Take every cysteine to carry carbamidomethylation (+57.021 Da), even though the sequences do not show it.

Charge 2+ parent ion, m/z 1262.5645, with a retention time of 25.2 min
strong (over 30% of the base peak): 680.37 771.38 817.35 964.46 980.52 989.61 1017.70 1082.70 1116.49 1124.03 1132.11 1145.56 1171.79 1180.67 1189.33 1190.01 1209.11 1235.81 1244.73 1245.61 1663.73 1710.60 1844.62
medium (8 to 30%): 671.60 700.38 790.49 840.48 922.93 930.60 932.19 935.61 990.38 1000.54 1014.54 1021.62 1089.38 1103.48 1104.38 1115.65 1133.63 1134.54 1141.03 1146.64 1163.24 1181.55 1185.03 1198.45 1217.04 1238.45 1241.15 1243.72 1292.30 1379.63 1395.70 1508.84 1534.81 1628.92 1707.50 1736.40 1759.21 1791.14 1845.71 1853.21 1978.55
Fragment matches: 680.37 -> y6, 817.35 -> y7, 922.93 -> b16++, 930.60 -> y8, 989.61 -> y17++, 990.38 -> b9, 1000.54 -> y9-NH3, 1082.70 -> y19++, 1103.48 -> b19++, 1104.38 -> b10, 1132.11 -> y20++ or b20++, 1145.56 -> y10, 1534.81 -> y13, 1663.73 -> y14, 1707.50 -> b15, 1844.62 -> b16, 1845.71 -> b16 isotope
Top candidate: TCVADENAENCDKSIHTLFGDK
Est. probability: 99%
Competing matches: none
Calculated mass: 2523.1006 Da | Bonds covered: 10 of 21 | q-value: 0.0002 | Protein match: Albumin (Alb, P02770) | Species: Rattus norvegicus | Residues the ladder does not order: T1-V3, A4-D5, E6-A8, C11-D12, K13-S14, T17-F19, G20-K22

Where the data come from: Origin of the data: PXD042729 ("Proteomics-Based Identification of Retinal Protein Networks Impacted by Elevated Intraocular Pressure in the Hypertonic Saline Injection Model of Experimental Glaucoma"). The sample under study is from Rattus norvegicus. Sample conditions: strain: Brown Norway; material: retina. Proteolysis: trypsin. What were the spectra measured on? LTQ Orbitrap Velos. Fragment masses are of low resolution, good to about 0.5 m/z.